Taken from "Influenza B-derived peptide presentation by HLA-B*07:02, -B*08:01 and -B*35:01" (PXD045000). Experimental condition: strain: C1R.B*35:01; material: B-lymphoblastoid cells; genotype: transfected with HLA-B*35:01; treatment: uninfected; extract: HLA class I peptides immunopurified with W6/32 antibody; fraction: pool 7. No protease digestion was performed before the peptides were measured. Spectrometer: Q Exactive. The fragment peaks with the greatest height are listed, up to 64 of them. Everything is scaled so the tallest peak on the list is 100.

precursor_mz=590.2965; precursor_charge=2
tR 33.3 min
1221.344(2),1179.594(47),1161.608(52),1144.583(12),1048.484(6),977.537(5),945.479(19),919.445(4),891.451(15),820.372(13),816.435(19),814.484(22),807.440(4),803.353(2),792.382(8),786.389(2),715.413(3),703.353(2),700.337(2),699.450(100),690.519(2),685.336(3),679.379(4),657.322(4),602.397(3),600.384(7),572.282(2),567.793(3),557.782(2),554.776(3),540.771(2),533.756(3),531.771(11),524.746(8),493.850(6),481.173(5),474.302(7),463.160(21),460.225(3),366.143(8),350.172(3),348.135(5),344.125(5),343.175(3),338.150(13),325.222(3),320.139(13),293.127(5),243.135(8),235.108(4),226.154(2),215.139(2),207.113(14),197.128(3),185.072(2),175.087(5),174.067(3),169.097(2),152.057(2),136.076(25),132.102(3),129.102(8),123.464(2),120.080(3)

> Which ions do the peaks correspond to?
Imm-Y = 136.076 | y7 = 945.479 | y6 = 816.435 | a7 = 891.451 | a2 = 207.113 | b6 = 820.372 | y2-H2O = 243.135 | b8++ = 524.746 | a6 = 792.382 | b8 = 1048.484 | b2 = 235.108 | b7 = 919.445 | y5 = 679.379 | y1 = 132.102 | y8++ = 554.776 | b7++ = 460.225 | b6-NH3 = 803.353

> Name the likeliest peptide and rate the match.
AYEHRYVEL, probability 99%

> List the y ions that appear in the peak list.
y1, y5, y6, y7 and y8.

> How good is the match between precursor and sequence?
From the calculated m/z, 590.2933, an error of +5.4 ppm follows.